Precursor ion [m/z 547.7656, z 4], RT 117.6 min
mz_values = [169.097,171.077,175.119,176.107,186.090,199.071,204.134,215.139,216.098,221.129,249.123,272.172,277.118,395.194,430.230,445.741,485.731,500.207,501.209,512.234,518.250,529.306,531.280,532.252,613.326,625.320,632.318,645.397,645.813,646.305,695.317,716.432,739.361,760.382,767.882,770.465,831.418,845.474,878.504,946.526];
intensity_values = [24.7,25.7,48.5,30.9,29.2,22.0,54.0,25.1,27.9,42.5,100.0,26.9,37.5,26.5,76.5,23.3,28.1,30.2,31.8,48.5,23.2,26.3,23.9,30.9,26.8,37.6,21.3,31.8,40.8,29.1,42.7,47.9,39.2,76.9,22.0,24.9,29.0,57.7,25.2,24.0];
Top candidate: FEEEILHPASPGSVYHM[Oxidation]TK
Chance of being right: 90%
Modified residues: oxidation on M17
Elemental formula: C98H146N24O31S
Mass error: +1.2 ppm
Share of listed intensity explained: 21%
Backbone bonds with an ion: 6 of 18
Precursor neutral mass: 2187.033 Da
Order taken from the database: F1-E2, E3-H7, P8-S10, P11-V14, M17-K19
Peaks accounted for:
a2 249.123
b2 277.118
y3 395.194
y9++ 518.250
y4 532.252
y12++ 645.813
y5 695.317

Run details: Proteolysis: trypsin. Acquisition: HCD on Q Exactive.